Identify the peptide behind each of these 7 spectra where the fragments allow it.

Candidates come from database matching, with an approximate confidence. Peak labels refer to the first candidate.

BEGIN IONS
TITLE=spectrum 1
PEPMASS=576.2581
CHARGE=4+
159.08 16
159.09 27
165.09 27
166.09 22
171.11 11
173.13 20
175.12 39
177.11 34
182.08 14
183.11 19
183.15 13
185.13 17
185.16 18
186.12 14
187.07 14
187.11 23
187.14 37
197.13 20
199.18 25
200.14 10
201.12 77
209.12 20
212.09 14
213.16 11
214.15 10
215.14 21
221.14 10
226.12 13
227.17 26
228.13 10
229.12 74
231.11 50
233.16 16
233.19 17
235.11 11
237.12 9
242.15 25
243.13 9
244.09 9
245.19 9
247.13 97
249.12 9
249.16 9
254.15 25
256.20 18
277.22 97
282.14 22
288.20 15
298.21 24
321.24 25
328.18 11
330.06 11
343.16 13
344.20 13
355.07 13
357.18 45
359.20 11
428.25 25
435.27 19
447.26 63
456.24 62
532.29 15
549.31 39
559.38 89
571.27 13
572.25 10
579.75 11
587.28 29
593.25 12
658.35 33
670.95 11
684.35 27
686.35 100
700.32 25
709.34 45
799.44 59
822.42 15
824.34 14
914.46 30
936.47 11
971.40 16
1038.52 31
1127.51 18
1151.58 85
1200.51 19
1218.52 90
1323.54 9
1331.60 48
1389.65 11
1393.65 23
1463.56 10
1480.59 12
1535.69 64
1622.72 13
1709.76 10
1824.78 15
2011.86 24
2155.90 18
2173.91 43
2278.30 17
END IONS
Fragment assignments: 175.12 y1+ +R; 288.20 y2+ +L; 435.27 y3+ +F; 549.31 y4+ +N; 709.34 y5+ +C[Carbamidomethyl]; 822.42 y6+ +L; 1218.52 y10+; 1331.60 y11+ +I; 1535.69 y13+ +GF; 1622.72 y14+ +S; 1709.76 y15+ +S; 1824.78 y16+ +D; 2173.91 y19+ +YDA; 593.25 b5+; 824.34 b8+ +SSG; 971.40 b9+ +F; 1480.59 b14+; 532.29 y4-NH3+; 1200.51 y10-H2O+; 2155.90 y19-H2O+; 1463.56 b14-NH3+
Best candidate: KYDADSSGFISAAELC[Carbamidomethyl]NFLR, carrying a calcium ion in place of two protons (+37.947 Da) at an undetermined site (90%)
Organism: Mus musculus

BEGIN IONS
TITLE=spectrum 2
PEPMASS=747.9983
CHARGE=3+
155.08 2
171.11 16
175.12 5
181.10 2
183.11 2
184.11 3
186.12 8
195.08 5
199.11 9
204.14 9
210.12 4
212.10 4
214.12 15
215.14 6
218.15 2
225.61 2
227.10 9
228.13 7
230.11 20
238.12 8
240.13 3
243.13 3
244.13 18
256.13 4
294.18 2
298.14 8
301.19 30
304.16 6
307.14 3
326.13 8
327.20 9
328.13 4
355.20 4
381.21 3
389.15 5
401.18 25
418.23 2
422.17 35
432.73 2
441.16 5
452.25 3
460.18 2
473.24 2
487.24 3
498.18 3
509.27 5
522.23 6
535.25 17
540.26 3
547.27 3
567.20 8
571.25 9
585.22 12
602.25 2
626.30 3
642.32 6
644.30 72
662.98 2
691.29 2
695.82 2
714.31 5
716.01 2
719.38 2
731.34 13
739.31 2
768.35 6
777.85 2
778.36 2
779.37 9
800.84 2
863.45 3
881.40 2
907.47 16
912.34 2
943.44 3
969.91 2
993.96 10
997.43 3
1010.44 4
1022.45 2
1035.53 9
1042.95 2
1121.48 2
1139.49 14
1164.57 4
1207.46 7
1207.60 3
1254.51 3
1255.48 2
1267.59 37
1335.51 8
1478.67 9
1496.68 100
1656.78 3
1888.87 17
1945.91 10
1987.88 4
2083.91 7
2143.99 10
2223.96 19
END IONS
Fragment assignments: 175.12 y1+ +R; 304.16 y2+ +E; 691.29 y5+ +EEE; 1207.46 y9+; 1335.51 y10+ +Q; 800.84 y12++ +HK; 642.32 b5+; 779.37 b6+ +H; 907.47 b7+ +K; 1035.53 b8+ +Q; 1164.57 b9+ +E; 969.91 b15++; 509.27 b8-H2O++
Best candidate: GRELE[Carbamidomethyl]HKQEEEEEEEER (10%); or GRE[Carbamidomethyl]LEHKQEEEEEEEER (10%); or [Carbamidomethyl]-GRELEHKQEEEEEEEER (5%); or another sequence or form (75%)

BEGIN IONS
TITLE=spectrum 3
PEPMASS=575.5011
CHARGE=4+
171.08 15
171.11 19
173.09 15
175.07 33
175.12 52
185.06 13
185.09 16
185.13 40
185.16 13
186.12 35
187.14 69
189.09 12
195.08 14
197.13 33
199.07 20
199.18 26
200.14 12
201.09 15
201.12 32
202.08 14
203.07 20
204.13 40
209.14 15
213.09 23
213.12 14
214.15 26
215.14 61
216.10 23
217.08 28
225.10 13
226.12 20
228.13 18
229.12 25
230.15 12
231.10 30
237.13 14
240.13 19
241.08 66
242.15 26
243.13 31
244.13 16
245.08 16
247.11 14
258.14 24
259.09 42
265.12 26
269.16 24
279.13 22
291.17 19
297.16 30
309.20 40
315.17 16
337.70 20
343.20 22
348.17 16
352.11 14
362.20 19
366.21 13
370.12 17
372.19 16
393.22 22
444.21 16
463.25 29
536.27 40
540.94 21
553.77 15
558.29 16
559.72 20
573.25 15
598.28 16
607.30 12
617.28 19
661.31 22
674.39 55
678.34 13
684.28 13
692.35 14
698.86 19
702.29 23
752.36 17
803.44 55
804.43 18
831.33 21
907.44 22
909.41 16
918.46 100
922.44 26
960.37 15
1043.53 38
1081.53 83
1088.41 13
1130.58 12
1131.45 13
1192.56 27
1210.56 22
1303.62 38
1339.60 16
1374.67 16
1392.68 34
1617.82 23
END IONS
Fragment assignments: 175.12 y1+ +R; 674.39 y6+; 337.70 y6++; 803.44 y7+ +E; 918.46 y8+ +D; 1081.53 y9+ +Y; 1210.56 y10+ +E; 1339.60 y11+ +E; 186.12 b1+ +[Carbamidomethyl]-K; 315.17 b2+ +E; 444.21 b3+ +E; 573.25 b4+ +E; 702.29 b5+ +E; 831.33 b6+ +E; 960.37 b7+ +E; 200.14 y3-NH3++; 393.22 y7-H2O++; 1192.56 y10-H2O+; 661.31 y11-H2O++; 297.16 b2-H2O+; 684.28 b5-H2O+; 372.19 internal-GSNL
Best candidate: [Carbamidomethyl]-KEEEEEEEEYDEGSNLKR (75%); or K[Carbamidomethyl]EEEEEEEEYDEGSNLKR (15%)
Organism: Mus musculus

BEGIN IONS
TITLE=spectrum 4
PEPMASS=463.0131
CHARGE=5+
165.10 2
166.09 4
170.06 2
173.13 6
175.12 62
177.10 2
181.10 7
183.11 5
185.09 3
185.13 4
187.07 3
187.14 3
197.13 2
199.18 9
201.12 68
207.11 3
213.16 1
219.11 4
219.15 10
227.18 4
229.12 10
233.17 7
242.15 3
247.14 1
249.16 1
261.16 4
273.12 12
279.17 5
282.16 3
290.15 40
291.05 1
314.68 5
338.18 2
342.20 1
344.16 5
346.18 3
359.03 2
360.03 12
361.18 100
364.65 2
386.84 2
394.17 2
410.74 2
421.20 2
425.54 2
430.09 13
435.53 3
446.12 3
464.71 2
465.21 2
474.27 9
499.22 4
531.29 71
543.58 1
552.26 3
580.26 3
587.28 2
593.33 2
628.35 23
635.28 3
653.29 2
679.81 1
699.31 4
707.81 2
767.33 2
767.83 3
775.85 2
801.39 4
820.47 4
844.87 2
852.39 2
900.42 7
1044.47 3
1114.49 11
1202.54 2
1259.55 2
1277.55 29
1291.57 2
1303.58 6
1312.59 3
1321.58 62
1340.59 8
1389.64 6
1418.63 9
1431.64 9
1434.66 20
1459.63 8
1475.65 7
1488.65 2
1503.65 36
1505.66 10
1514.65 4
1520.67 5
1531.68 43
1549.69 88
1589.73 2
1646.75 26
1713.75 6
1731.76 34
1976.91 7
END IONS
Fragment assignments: 175.12 y1+ +R; 290.15 y2+ +D; 361.18 y3+ +A; 181.10 y3++; 474.27 y4+ +I; 531.29 y5+ +G; 628.35 y6+ +P; 314.68 y6++; 229.12 b2+ +DL; 1114.49 b10+; 273.12 y2-NH3+; 344.16 y3-NH3+; 201.12 a2+; 242.15 internal-GIA
Best candidate: DLYANT[Phospho]VLSGGTTM[Oxidation]YPGIADR (50%); or DLY[Phospho]ANTVLSGGTTM[Oxidation]YPGIADR (10%); or DLYANTVLS[Phospho]GGTTM[Oxidation]YPGIADR (10%); or DLYANTVLS[Phospho]GGTTM[Oxidation]YPGLADR (10%); or another sequence or form (20%)

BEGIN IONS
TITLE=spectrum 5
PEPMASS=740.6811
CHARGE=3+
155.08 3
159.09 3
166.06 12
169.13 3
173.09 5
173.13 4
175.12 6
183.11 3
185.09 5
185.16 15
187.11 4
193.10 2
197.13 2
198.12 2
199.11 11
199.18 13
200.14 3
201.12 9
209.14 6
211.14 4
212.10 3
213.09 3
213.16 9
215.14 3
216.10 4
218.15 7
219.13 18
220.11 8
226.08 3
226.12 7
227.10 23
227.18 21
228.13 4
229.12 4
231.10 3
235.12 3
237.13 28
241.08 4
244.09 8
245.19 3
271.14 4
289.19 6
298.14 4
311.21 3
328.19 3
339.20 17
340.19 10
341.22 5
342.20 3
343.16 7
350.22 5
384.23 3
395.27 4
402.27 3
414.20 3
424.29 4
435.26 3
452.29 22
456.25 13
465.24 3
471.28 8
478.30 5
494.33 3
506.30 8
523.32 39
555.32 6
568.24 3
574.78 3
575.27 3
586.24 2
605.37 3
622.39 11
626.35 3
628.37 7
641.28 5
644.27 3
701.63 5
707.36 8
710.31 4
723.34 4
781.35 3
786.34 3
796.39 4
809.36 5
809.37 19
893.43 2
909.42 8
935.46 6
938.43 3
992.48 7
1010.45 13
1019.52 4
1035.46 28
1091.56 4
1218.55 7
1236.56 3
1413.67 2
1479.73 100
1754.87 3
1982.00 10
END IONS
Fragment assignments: 219.13 y2+ +TV; 893.43 y10+; 213.16 b2+ +LV; 341.22 b3+ +Q; 456.25 b4+ +D; 555.32 b5+ +V; 626.35 b6+ +A; 201.12 y2-H2O+; 185.16 a2+
Best candidate: LVQDVANNTNEEAGDGTTTATV (90%)
Organism: Mus musculus
Specificity: one end was not made by the enzyme

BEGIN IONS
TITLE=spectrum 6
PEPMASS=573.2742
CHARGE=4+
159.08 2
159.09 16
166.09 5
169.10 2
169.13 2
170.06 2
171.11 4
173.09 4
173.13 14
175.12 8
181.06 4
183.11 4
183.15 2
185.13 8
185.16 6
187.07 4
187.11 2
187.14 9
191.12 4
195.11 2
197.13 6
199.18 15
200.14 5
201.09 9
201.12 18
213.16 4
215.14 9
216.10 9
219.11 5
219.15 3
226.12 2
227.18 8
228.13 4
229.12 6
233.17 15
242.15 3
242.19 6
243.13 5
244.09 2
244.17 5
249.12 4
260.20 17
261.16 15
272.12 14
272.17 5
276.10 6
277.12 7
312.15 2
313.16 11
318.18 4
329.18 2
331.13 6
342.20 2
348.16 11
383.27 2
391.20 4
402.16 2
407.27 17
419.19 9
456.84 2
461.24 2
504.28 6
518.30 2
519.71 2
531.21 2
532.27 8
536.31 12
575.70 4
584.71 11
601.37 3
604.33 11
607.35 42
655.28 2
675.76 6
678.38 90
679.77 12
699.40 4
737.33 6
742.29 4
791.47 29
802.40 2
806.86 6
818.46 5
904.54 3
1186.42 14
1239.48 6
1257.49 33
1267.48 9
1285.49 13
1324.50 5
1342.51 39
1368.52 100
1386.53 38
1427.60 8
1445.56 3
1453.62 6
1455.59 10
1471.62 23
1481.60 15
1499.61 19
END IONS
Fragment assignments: 260.20 y2+ +LK; 407.27 y3+ +F; 536.31 y4+ +E; 607.35 y5+ +A; 678.38 y6+ +A; 791.47 y7+ +L; 904.54 y8+ +L; 802.40 y15++; 216.10 b2+ +SQ; 331.13 b3+ +D; 402.16 b4+ +A; 531.21 b5+ +E; 1186.42 b12+; 1285.49 b13+ +V; 1386.53 b14+ +T; 1499.61 b15+ +L; 242.19 y2-H2O+; 518.30 y4-H2O+; 1267.48 b13-H2O+; 1368.52 b14-H2O+; 1481.60 b15-H2O+; 1257.49 a13+; 1471.62 a15+; 159.08 internal-GT; 169.10 internal-SV-H2O; 173.09 internal-AE-CO; 173.13 internal-VT-CO; 183.11 internal-VT-H2O; 185.13 internal-LA; 187.07 internal-DA; 187.11 internal-SV; 187.14 internal-TL-CO; 197.13 internal-TL-H2O; 199.18 internal-LL-CO; 201.09 internal-AE; 201.12 internal-VT; 215.14 internal-TL; 227.18 internal-LL; 229.12 internal-EV; 233.17 internal-FL-CO; 244.09 internal-QD; 249.12 internal-EF-CO; 261.16 internal-FL; 272.12 internal-AAE; 277.12 internal-EF; 348.16 internal-AEF; 419.19 internal-AAEF; 461.24 internal-AEFL
Best candidate: SQDAEVGDGTTSVTLLAAEFLK + a calcium ion in place of two protons (+37.947 Da) (site open) (90%)
Organism: Mus musculus

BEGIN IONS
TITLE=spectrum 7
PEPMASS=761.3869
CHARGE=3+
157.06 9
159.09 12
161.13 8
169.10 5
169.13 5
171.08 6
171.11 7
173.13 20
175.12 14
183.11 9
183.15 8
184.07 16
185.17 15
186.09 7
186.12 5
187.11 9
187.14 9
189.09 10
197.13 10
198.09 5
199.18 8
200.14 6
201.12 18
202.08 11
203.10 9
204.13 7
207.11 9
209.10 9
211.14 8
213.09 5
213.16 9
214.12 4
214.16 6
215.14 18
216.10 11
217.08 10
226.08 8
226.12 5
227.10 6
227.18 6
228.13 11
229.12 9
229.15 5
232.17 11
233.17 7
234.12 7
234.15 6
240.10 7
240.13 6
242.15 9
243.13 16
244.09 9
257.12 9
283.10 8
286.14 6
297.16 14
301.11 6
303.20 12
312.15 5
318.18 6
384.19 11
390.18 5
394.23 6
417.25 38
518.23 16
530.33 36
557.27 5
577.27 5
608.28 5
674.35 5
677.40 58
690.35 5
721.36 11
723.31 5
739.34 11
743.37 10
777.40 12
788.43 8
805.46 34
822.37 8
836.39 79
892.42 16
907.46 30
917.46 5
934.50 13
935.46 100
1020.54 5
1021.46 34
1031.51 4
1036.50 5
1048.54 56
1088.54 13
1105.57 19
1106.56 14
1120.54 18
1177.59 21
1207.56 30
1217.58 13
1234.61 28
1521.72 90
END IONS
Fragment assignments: no assignments
Best candidate: not identified

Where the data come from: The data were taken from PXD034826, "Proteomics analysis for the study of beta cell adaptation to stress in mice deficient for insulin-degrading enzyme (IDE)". The origin of the sample is Mus musculus. Proteolytic enzyme: trypsin. The spectra were recorded on timsTOF. The software merged each recognised isotope cluster into one peak at charge 1.